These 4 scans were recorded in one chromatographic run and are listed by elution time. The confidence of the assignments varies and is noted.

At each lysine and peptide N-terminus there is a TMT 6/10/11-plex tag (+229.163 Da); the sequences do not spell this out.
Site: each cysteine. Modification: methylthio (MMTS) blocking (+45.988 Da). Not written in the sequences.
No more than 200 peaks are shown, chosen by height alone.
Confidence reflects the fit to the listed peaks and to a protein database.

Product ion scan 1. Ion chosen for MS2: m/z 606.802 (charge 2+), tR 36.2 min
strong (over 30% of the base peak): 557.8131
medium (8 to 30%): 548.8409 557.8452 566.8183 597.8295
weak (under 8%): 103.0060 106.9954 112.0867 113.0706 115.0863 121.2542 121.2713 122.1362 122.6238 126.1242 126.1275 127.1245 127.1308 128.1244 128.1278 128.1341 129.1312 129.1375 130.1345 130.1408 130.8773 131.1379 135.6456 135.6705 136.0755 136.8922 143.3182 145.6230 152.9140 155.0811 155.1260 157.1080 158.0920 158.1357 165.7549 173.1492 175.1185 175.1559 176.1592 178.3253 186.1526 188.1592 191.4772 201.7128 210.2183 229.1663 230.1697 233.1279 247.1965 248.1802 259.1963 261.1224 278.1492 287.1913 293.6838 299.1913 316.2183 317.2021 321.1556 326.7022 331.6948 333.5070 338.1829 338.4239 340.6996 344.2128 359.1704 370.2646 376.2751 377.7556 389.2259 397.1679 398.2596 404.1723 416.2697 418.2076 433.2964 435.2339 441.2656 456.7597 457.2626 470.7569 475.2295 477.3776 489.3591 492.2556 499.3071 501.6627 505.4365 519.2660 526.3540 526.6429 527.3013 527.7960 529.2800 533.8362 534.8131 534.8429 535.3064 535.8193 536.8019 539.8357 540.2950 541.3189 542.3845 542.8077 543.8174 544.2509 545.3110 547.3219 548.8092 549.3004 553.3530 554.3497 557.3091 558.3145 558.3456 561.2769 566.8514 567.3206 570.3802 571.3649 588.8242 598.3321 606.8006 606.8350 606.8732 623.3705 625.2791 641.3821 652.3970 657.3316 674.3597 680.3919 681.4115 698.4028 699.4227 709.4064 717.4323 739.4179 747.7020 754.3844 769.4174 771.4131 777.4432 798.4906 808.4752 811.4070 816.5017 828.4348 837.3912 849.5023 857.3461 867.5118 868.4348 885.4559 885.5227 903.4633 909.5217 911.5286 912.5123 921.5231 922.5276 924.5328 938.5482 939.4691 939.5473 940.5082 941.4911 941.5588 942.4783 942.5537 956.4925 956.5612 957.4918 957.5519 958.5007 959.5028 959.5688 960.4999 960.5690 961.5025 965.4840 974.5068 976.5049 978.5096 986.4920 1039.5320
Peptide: GGPLS[Phospho]GPYR (90%)
Intensity explained: 52% | Bond coverage: 8 of 8 | Observed mass: 1211.589 Da
Assigned peaks: R-NH3 immonium (112.0867) | reporter (126.1242) | reporter (126.1275) | reporter (127.1245) | reporter (127.1308) | reporter (128.1244) | reporter (128.1278) | reporter (128.1341) | reporter (129.1312) | reporter (129.1375) | reporter (130.1345) | reporter (130.1408) | reporter (131.1379) | Y immonium (136.0755) | int GP (155.0811) | y_1-H2O+ (157.1080) | y_1-NH3+ (158.0920) | y_1+ (175.1185) | tag ion (230.1697) | int PY-CO (233.1279) | a_1+ (259.1963) | int PY (261.1224) | b_1+ (287.1913) | a_2+ (316.2183) | y_2-NH3+ (321.1556) | y_2+ (338.1829) | b_2+ (344.2128) | y_3-NH3+ (418.2076) | y_3+ (435.2339) | b_3+ (441.2656) | y_4-NH3+ (475.2295) | y_4+ (492.2556) | a_4+ (526.3540) | b_4+ (554.3497) | prec-H3PO4++ (557.8131) | prec-H3PO4++ isotope (558.3145) | y_5-H3PO4+ (561.2769) | prec++ (606.8006) | b_5-H3PO4+ (623.3705) | y_6-H3PO4+ (674.3597) | b_6-H3PO4+ (680.3919) | y_7-H3PO4+ (771.4131) | b_7-H3PO4+ (777.4432) | y_8-H3PO4+ (828.4348) | b_8-H3PO4+ (940.5082)

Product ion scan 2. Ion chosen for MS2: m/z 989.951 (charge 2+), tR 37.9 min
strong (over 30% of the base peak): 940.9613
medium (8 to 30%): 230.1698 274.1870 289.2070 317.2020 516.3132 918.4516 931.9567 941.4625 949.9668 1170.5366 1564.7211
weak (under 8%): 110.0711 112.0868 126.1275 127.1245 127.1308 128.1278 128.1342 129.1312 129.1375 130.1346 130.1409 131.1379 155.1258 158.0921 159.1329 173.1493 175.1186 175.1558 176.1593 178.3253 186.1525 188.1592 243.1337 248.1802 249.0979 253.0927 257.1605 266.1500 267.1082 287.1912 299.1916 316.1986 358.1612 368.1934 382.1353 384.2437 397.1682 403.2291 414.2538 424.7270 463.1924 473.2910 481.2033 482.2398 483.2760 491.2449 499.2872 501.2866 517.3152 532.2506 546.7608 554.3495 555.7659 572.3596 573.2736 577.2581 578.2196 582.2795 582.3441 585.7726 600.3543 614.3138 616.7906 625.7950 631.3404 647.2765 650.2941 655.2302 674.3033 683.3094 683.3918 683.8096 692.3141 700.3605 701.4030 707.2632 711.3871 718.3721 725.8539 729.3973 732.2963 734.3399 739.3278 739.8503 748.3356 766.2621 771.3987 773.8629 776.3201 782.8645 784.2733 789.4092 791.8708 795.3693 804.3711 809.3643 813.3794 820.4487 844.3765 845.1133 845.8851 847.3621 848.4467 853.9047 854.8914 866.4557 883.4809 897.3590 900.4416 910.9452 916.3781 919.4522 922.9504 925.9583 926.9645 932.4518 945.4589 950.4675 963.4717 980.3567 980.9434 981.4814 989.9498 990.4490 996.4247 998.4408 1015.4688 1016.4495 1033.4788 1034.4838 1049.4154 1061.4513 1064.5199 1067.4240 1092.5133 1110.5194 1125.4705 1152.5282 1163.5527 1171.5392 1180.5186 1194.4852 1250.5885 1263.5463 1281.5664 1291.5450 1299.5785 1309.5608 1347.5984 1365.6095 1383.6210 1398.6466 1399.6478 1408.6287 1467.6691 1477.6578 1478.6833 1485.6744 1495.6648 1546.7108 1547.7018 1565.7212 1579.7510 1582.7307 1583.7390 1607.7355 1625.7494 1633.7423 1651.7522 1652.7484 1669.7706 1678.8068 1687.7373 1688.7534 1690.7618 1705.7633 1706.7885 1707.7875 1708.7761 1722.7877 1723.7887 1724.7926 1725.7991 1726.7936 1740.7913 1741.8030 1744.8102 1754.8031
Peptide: SPS[Phospho]VEHDEASDLEVR (85%); else S[Phospho]PSVEHDEASDLEVR (15%)
The fragments leave the site open.
Intensity explained: 71% | Bond coverage: 14 of 14 | Observed mass: 1977.887 Da
Assigned peaks for the first candidate: H immonium (110.0711) | R-NH3 immonium (112.0868) | reporter (126.1275) | reporter (127.1245) | reporter (127.1308) | reporter (128.1278) | reporter (128.1342) | reporter (129.1312) | reporter (129.1375) | reporter (130.1346) | reporter (130.1409) | reporter (131.1379) | y_1-NH3+ (158.0921) | y_1+ (175.1186) | tag ion (230.1698) | int LE (243.1337) | int EH-H2O (249.0979) | int HD (253.0927) | y_2-NH3+ (257.1605) | int EH (267.1082) | y_2+ (274.1870) | a_1+ (289.2070) | b_1+ (317.2020) | int DLE (358.1612) | int EHD (382.1353) | y_3+ (403.2291) | b_2+ (414.2538) | int VEHD (481.2033) | b_7-H3PO4++ (482.2398) | b_3-H3PO4+ (483.2760) | y_4-NH3+ (499.2872) | y_4+ (516.3132) | y_4+ isotope (517.3152) | b_8-H3PO4++ (546.7608) | y_10-NH3++ (577.2581) | b_9-H3PO4++ (582.2795) | b_4-H3PO4+ (582.3441) | y_10++ (585.7726) | y_5-NH3+ (614.3138) | b_10-H3PO4++ (625.7950) | y_5+ (631.3404) | y_11++ (650.2941) | b_11-H3PO4++ (683.3094) | b_11-H3PO4++ isotope (683.8096) | y_6-H2O+ (700.3605) | b_5-H3PO4+ (711.3871) | y_6+ (718.3721) | b_11++ (732.2963) | y_13-H3PO4++ (734.3399) | b_12-H3PO4++ (739.8503) | y_7-H2O+ (771.3987) | y_14-H3PO4++ (782.8645) | y_7+ (789.4092) | b_13-H3PO4++ (804.3711) | b_5+ (809.3643) | b_6-H3PO4+ (848.4467) | b_14-H3PO4++ (853.9047) | y_8-H2O+ (900.4416) | y_8+ (918.4516) | y_8+ isotope (919.4522) | prec-H3PO4++ (940.9613) | prec-H3PO4++ isotope (941.4625) | b_7-H3PO4+ (963.4717) | prec-H2O++ (980.9434) | prec++ (989.9498) | prec++ isotope (990.4490) | y_9-H2O+ (1015.4688) | y_9-NH3+ (1016.4495) | y_9+ (1033.4788) | y_9+ isotope (1034.4838) | b_7+ (1061.4513) | b_8-H3PO4+ (1092.5133) | y_10-H2O+ (1152.5282) | b_9-H3PO4+ (1163.5527) | y_10+ (1170.5366) | y_10+ isotope (1171.5392) | b_10-H3PO4+ (1250.5885) | y_11-H2O+ (1281.5664) | y_11+ (1299.5785) | b_11-H3PO4+ (1365.6095) | y_12+ (1398.6466) | y_12+ isotope (1399.6478) | y_13-H3PO4+ (1467.6691) | b_12-H3PO4+ (1478.6833) | y_14-H3PO4+ (1564.7211) | y_14-H3PO4+ isotope (1565.7212) | b_13-H3PO4+ (1607.7355)

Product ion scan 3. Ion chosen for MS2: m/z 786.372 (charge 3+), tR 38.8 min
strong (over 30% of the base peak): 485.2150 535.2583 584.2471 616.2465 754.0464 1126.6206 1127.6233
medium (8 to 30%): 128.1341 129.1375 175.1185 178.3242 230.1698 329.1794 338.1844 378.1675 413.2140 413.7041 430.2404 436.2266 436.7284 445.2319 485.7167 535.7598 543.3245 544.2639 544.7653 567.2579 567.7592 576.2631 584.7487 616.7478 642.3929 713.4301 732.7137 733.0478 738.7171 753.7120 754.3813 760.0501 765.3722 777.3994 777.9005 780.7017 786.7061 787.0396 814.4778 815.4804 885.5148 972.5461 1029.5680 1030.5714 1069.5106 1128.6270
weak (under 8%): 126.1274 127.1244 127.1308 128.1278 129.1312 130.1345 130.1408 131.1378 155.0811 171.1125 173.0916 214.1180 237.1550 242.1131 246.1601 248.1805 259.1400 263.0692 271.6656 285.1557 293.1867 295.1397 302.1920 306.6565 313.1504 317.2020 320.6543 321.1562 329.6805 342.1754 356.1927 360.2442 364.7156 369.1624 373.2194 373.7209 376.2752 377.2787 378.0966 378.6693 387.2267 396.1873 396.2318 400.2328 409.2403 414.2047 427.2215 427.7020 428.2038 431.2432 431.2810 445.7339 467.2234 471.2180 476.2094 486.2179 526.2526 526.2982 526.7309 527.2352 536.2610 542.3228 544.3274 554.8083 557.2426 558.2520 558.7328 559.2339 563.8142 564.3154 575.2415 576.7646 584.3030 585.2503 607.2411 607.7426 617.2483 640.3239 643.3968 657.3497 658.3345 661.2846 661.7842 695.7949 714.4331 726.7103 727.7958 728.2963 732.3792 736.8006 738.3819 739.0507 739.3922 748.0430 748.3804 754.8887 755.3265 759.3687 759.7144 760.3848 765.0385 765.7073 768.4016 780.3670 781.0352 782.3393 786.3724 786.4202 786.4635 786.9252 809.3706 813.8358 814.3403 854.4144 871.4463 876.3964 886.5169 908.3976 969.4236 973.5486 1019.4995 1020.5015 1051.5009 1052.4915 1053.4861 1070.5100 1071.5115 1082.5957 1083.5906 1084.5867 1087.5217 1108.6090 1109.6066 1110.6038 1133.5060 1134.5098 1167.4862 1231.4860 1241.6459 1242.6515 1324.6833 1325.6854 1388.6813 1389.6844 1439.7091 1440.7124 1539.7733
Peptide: SRS[Phospho]DVDM[Oxidation]DPGSATAVLGPTR (70%); else S[Phospho]RSDVDM[Oxidation]DPGSATAVLGPTR (30%)
The fragments leave the site open.
Observed mass: 2356.094 Da
Assigned peaks for the first candidate: reporter (126.1274) | reporter (127.1244) | reporter (127.1308) | reporter (128.1278) | reporter (128.1341) | reporter (129.1312) | reporter (129.1375) | reporter (130.1345) | reporter (130.1408) | reporter (131.1378) | int PG (155.0811) | int AV (171.1125) | int AT (173.0916) | y_1+ (175.1185) | tag ion (230.1698) | b_2++ (237.1550) | int PGS (242.1131) | y_2-NH3+ (259.1400) | int DM[Oxidation] (263.0692) | b_3-H3PO4++ (271.6656) | int PGSA (313.1504) | b_1+ (317.2020) | b_3++ (320.6543) | b_3++ isotope (321.1562) | b_4-H3PO4++ (329.1794) | b_4-H3PO4++ isotope (329.6805) | y_3-NH3+ (356.1927) | b_4-H2O++ (369.1624) | y_3+ (373.2194) | int DM[Oxidation]D (378.0966) | b_4++ (378.1675) | b_4++ isotope (378.6693) | y_4-NH3+ (413.2140) | b_5++ (427.7020) | b_5++ isotope (428.2038) | y_4+ (430.2404) | y_4+ isotope (431.2432) | b_6-H3PO4++ (436.2266) | b_6-H3PO4++ isotope (436.7284) | b_6-H2O++ (476.2094) | b_6++ (485.2150) | b_6++ isotope (485.7167) | b_6++ 2nd isotope (486.2179) | y_5-NH3+ (526.2982) | b_3-H3PO4+ (542.3228) | y_5+ (543.3245) | y_5+ isotope (544.3274) | y_12-H2O++ (554.8083) | b_7++ (558.7328) | b_7++ isotope (559.2339) | y_12++ (563.8142) | y_12++ isotope (564.3154) | b_8-H3PO4++ (567.2579) | b_8-H3PO4++ isotope (567.7592) | b_8-H2O++ (607.2411) | b_8-H2O++ isotope (607.7426) | b_8++ (616.2465) | b_8++ isotope (616.7478) | b_8++ 2nd isotope (617.2483) | y_6+ (642.3929) | y_6+ isotope (643.3968) | b_4-H3PO4+ (657.3497) | y_7+ (713.4301) | y_7+ isotope (714.4331) | b_11-H2O++ (727.7958) | b_11-H2O++ isotope (728.2963) | b_11++ (736.8006) | prec-H3PO4+++ (753.7120) | b_4+ (755.3265) | prec-CH4SO+++ (765.0385) | prec-H2O+++ (780.3670) | prec-NH3+++ (780.7017) | prec-NH3+++ isotope (781.0352) | prec+++ (786.3724) | b_14-H3PO4++ (809.3706) | b_13-H2O++ (813.8358) | b_13-H2O++ isotope (814.3403) | y_8+ (814.4778) | y_8+ isotope (815.4804) | b_6-H3PO4+ (871.4463) | y_9+ (885.5148) | y_9+ isotope (886.5169) | b_6+ (969.4236) | y_10+ (972.5461) | y_10+ isotope (973.5486) | y_11+ (1029.5680) | y_11+ isotope (1030.5714) | y_12-H2O+ (1108.6090) | y_12-H2O+ isotope (1109.6066) | y_12-H2O+ 2nd isotope (1110.6038) | y_12+ (1126.6206) | y_12+ isotope (1127.6233) | y_12+ 2nd isotope (1128.6270) | b_8-H3PO4+ (1133.5060) | b_8-H3PO4+ isotope (1134.5098) | b_8-CH4SO+ (1167.4862) | b_8+ (1231.4860) | y_13+ (1241.6459) | y_13+ isotope (1242.6515) | y_14-CH4SO+ (1324.6833) | y_14-CH4SO+ isotope (1325.6854) | y_14+ (1388.6813) | y_14+ isotope (1389.6844) | y_15-CH4SO+ (1439.7091) | y_15-CH4SO+ isotope (1440.7124)

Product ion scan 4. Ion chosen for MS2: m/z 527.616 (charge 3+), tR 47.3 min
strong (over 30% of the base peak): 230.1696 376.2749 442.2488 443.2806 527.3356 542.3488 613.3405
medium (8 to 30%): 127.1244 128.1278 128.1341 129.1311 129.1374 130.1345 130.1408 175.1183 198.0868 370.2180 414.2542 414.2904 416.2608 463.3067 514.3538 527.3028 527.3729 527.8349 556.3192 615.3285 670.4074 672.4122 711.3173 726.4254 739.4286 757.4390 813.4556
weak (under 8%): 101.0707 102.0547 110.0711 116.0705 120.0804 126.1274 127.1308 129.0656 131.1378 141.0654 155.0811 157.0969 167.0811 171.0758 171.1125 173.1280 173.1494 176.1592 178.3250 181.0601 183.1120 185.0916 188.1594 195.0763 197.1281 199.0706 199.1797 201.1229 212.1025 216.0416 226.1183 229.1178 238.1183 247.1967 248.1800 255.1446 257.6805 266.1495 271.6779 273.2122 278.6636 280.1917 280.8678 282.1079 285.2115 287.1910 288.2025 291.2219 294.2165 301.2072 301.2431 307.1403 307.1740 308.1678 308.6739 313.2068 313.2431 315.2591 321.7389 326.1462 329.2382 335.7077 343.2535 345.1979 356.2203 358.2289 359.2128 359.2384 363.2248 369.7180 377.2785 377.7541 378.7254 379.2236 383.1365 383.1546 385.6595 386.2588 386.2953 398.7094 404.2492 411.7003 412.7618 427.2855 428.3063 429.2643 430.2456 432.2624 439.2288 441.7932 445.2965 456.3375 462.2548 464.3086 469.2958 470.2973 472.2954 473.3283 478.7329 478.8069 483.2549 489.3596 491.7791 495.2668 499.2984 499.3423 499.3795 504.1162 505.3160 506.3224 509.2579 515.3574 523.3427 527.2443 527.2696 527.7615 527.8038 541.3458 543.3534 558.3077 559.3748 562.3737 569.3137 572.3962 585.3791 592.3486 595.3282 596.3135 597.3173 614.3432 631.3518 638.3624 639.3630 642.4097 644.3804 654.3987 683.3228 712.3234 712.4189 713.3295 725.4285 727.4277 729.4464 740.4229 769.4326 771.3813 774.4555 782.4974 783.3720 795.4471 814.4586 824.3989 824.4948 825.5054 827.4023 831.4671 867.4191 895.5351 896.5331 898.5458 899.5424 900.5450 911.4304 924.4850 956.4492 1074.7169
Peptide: VGGVQSLGGT[Phospho]GALR (99%)
Intensity explained: 44% | Bond coverage: 11 of 13 | Observed mass: 1579.826 Da
Assigned peaks: Q immonium (101.0707) | reporter (126.1274) | reporter (127.1244) | reporter (127.1308) | reporter (128.1278) | reporter (128.1341) | int GA (129.0656) | reporter (129.1311) | reporter (129.1374) | reporter (130.1345) | reporter (130.1408) | reporter (131.1378) | int GV (157.0969) | int LG (171.1125) | int SL-CO (173.1280) | y_1+ (175.1183) | int SL-H2O (183.1120) | int SL (201.1229) | tag ion (230.1696) | y_6-H3PO4++ (278.6636) | y_2+ (288.2025) | a_1+ (301.2431) | y_7-H3PO4++ (307.1740) | b_1+ (329.2382) | y_3+ (359.2384) | b_2+ (386.2588) | y_4+ (416.2608) | b_3+ (443.2806) | y_5-H3PO4+ (499.2984) | a_4+ (514.3538) | a_4+ isotope (515.3574) | b_4+ (542.3488) | b_4+ isotope (543.3534) | y_6-H3PO4+ (556.3192) | y_7-H3PO4+ (613.3405) | y_7-H3PO4+ isotope (614.3432) | a_5+ (642.4097) | b_5+ (670.4074) | y_7+ (711.3173) | y_7+ isotope (712.3234) | y_8-H3PO4+ (726.4254) | y_8-H3PO4+ isotope (727.4277) | a_6+ (729.4464) | b_6-H2O+ (739.4286) | b_6+ (757.4390) | y_9-H3PO4+ (813.4556) | y_9-H3PO4+ isotope (814.4586) | y_8+ (824.3989) | y_9+ (911.4304)

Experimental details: The sample analysed here came from Mus musculus. Sample details: strain: C57BL/6J; material: quadriceps muscle; extract: TiO2 phosphopeptide enrichment (acetyl-lysine flow-through); sex: female; mixed groups: young, aged, aged + Corylin, pooled reference. Proteins were digested with trypsin. Spectrometer: Orbitrap Fusion Lumos.